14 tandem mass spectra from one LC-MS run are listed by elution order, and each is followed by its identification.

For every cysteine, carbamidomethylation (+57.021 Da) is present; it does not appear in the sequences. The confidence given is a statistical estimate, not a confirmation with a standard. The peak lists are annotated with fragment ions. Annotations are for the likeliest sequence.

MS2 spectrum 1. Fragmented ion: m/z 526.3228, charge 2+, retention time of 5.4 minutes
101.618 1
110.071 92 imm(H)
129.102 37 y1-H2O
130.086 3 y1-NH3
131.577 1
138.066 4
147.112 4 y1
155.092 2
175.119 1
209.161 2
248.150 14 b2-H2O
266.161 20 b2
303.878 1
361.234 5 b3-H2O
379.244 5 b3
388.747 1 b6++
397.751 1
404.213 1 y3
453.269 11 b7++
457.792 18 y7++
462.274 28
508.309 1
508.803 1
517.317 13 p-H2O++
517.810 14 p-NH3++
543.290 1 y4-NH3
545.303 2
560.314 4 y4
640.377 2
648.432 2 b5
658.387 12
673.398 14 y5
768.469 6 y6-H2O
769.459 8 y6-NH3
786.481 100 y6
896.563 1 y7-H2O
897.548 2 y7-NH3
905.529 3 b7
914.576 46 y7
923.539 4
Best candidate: HKLLRQEK
Match confidence: very strong, 99%
Runners-up: -
PTMs: none; Theoretical neutral mass: 1050.6298 Da; Species: Homo sapiens; Neutral mass: 1050.631 Da

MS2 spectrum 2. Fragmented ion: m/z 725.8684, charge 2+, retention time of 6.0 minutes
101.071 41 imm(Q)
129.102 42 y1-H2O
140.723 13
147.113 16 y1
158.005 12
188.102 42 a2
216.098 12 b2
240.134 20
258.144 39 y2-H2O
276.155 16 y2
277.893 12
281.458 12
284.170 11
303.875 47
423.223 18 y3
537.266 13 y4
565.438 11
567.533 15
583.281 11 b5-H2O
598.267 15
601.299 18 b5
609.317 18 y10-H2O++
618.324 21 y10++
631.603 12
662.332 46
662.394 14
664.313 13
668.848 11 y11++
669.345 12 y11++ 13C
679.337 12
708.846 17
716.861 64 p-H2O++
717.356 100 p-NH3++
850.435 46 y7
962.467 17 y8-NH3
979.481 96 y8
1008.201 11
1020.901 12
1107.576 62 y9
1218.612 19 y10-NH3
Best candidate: NTQKEANKNFEK
Match confidence: very strong, 99%
Runners-up: -
PTMs: none; Theoretical neutral mass: 1449.7212 Da; Species: Homo sapiens; Neutral mass: 1449.722 Da

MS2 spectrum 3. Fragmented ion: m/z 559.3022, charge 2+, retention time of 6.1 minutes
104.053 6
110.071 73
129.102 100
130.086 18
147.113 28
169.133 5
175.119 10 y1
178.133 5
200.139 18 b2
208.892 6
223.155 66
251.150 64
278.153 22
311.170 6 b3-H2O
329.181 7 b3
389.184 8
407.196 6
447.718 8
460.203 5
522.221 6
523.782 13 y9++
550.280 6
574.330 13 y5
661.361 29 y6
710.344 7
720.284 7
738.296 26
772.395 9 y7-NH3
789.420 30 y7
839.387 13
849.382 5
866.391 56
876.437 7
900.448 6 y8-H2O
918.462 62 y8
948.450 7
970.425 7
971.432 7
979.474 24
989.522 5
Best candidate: AKEQSGTQIR
Match confidence: very strong, 99%
Runners-up: -
PTMs: none; Theoretical neutral mass: 1116.5887 Da; Species: Homo sapiens; Neutral mass: 1116.590 Da
Looks chimeric with: HLKSEDEMK/2 at m/z 558.77, with y1 (147.113), b2 (251.150), y2 (278.153), y3 (407.196), y4 (522.221), b6 (710.344), y6 (738.296), b7 (839.387), y7 (866.391), b8 (970.425), y8 (979.474)

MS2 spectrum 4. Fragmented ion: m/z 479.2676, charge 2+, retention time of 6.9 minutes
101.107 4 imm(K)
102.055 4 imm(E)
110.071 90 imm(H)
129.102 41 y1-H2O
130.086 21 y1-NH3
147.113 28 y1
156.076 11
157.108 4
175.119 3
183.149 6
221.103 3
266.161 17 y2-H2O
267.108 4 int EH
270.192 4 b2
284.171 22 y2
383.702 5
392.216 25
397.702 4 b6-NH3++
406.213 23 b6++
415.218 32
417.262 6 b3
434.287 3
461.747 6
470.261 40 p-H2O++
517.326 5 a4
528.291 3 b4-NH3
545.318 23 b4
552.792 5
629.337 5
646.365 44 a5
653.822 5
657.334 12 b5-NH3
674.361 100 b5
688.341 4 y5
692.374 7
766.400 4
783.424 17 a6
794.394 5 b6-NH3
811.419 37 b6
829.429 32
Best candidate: RIFQEHK
Match confidence: very strong, 99%
Runners-up: -
PTMs: none; Theoretical neutral mass: 956.5192 Da; Species: Homo sapiens; Neutral mass: 956.521 Da

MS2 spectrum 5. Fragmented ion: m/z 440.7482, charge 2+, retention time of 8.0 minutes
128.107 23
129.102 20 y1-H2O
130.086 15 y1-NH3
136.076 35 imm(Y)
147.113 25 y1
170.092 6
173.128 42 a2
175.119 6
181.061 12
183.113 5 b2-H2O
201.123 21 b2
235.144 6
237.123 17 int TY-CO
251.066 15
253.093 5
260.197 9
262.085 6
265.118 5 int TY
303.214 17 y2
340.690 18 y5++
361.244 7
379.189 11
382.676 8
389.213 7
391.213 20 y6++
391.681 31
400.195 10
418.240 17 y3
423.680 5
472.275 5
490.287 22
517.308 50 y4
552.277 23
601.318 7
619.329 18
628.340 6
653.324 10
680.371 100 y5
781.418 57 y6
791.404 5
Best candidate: VTYVDRK
Match confidence: very strong, 99%
Runners-up: -
PTMs: none; Theoretical neutral mass: 879.4814 Da; Species: Homo sapiens; Neutral mass: 879.482 Da

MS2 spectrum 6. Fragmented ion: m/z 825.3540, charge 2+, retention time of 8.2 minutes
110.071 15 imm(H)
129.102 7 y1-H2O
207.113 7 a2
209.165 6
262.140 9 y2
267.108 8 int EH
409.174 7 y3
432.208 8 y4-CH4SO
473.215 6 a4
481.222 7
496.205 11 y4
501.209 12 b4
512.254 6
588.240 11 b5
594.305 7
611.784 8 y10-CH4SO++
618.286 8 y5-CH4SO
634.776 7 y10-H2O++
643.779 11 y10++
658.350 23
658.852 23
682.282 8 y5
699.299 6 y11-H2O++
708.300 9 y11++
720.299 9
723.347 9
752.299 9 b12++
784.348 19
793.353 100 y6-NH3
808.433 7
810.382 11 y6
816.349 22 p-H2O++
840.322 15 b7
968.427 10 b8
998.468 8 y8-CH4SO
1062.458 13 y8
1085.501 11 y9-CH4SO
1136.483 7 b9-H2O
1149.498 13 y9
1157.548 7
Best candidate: YAEHSHDKWSM[+15.9949]DK
Match confidence: very strong, 99%
Runners-up: -
PTMs: oxidation on M11; Theoretical neutral mass: 1648.6940 Da; Species: Homo sapiens; Neutral mass: 1648.693 Da

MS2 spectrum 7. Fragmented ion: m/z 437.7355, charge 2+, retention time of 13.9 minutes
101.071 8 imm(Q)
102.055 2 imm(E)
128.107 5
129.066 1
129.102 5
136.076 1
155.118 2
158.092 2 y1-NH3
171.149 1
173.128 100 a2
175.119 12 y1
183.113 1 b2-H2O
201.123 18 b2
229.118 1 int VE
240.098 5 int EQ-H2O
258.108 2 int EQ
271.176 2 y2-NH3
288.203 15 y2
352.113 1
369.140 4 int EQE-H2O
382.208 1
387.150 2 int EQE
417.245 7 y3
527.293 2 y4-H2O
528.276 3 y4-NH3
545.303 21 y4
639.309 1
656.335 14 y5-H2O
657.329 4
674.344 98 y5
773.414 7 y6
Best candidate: TVEQEIR
Match confidence: very strong, 99%
Runners-up: -
PTMs: none; Theoretical neutral mass: 873.4556 Da; Neutral mass: 873.456 Da

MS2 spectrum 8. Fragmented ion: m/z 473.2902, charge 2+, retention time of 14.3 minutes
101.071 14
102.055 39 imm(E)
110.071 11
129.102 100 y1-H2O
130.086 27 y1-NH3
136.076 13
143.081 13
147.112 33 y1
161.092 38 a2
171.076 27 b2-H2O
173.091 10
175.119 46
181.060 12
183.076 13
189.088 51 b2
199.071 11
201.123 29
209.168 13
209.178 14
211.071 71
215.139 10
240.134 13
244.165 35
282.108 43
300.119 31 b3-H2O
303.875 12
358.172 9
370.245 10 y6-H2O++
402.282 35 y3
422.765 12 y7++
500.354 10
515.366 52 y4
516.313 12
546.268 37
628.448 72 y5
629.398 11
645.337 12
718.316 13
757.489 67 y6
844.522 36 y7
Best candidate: TSELLVRK
Match confidence: very strong, 99%
Runners-up: -
PTMs: none; Theoretical neutral mass: 944.5655 Da; Species: Homo sapiens; Neutral mass: 944.566 Da

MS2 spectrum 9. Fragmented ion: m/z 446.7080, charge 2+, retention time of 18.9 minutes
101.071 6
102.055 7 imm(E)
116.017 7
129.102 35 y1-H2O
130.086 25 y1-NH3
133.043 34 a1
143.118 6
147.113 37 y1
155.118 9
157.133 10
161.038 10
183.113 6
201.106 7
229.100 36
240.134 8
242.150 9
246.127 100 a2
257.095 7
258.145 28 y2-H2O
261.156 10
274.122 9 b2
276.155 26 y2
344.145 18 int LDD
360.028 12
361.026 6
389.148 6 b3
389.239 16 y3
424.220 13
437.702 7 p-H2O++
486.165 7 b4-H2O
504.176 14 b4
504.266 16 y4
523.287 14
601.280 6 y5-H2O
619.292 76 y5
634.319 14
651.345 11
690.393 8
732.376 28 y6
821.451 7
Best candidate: CLDDIEK
Match confidence: very strong, 99%
Runners-up: -
PTMs: only the fixed ones; Theoretical neutral mass: 891.4008 Da; Species: Homo sapiens; Neutral mass: 891.401 Da
Looks chimeric with: AGLQVYNK/2 at m/z 446.75, with b3 (242.150), y2 (261.156), y3 (424.220), y4 (523.287), y5 (651.345), y7 (821.451)

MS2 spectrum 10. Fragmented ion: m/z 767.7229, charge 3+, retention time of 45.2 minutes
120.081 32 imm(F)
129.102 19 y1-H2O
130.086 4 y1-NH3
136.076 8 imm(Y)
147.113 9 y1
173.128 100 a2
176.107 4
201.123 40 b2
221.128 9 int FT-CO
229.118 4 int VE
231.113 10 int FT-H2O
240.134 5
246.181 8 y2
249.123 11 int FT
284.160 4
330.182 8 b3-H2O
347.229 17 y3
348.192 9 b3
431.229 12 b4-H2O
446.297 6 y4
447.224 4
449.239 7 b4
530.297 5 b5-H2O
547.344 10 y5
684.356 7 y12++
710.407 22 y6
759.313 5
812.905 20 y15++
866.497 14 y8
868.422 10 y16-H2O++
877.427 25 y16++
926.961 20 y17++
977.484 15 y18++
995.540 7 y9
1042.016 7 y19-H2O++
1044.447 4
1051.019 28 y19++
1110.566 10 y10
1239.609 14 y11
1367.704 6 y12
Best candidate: SIFTVEGAEKEDEGVYTVTVK
Match confidence: very strong, 99%
Runners-up: -
PTMs: none; Theoretical neutral mass: 2300.1424 Da; Species: Homo sapiens; Neutral mass: 2300.147 Da

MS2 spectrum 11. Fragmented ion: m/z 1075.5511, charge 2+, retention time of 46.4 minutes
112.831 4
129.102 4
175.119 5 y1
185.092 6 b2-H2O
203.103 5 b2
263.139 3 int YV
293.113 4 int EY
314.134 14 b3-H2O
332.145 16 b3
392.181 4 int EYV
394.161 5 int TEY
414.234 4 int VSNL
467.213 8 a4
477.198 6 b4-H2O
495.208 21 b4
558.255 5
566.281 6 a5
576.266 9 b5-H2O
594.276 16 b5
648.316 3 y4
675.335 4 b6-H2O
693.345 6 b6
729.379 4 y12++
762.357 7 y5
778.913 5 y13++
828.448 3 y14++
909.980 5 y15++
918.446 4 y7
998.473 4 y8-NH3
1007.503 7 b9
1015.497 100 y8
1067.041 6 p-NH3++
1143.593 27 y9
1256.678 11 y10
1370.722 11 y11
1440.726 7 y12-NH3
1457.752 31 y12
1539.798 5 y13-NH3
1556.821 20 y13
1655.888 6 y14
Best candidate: TTEYVVSNLKPGVNYYFR
Match confidence: very strong, 99%
Runners-up: -
PTMs: none; Theoretical neutral mass: 2149.0844 Da; Species: Homo sapiens; Neutral mass: 2149.088 Da

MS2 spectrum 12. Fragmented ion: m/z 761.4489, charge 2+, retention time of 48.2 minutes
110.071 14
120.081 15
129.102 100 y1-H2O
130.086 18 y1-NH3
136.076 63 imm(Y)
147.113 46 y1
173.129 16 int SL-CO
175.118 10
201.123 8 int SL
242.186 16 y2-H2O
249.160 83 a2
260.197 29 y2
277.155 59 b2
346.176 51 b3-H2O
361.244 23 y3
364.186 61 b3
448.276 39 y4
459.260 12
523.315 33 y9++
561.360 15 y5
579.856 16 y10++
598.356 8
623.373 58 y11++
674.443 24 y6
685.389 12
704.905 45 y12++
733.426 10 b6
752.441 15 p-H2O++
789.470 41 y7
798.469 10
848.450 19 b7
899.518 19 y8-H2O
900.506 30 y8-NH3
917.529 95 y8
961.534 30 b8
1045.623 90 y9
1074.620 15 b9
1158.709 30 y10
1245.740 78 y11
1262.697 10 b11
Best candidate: LYSLKQDLLSTLK
Match confidence: very strong, 99%
Runners-up: -
PTMs: none; Theoretical neutral mass: 1520.8814 Da; Species: Homo sapiens; Neutral mass: 1520.883 Da

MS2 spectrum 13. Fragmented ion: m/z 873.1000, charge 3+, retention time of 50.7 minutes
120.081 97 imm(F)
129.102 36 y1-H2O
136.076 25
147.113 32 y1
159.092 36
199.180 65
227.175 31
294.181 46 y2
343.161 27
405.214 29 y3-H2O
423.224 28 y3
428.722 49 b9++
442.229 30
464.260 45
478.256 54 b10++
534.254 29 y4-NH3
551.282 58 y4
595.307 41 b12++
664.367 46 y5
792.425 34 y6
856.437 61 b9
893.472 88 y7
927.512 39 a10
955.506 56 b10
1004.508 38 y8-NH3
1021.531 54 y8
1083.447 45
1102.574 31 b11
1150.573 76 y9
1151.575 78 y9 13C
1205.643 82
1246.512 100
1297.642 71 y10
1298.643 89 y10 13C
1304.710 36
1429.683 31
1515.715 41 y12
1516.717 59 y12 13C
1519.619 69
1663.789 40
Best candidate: KRAGGANSNVFSMFEQTQIQEFK
Match confidence: very strong, 99%
Runners-up: -
PTMs: none; Theoretical neutral mass: 2616.2755 Da; Species: Homo sapiens; Neutral mass: 2616.278 Da

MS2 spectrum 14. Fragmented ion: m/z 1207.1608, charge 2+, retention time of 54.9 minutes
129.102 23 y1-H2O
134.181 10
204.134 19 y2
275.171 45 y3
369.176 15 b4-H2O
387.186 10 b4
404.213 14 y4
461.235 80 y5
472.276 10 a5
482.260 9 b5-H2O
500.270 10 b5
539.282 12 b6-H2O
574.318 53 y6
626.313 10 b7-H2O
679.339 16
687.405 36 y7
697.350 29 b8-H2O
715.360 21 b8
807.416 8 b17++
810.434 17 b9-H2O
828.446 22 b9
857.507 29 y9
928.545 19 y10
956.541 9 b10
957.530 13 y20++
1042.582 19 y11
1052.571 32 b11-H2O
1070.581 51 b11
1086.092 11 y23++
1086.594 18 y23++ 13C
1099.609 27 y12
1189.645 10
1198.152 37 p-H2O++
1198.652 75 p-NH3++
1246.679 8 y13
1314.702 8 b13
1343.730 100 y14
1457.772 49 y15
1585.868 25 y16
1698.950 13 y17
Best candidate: ELSGLGSALKNPFGNAGLLLGEAGK
Match confidence: very strong, 99%
Runners-up: -
PTMs: none; Theoretical neutral mass: 2412.3013 Da; Species: Homo sapiens; Neutral mass: 2412.307 Da

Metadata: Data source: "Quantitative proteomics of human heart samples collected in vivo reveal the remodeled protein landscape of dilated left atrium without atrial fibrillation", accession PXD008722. Species of origin: Homo sapiens. The sample was digested using trypsin. Instrument: Q Exactive, HCD.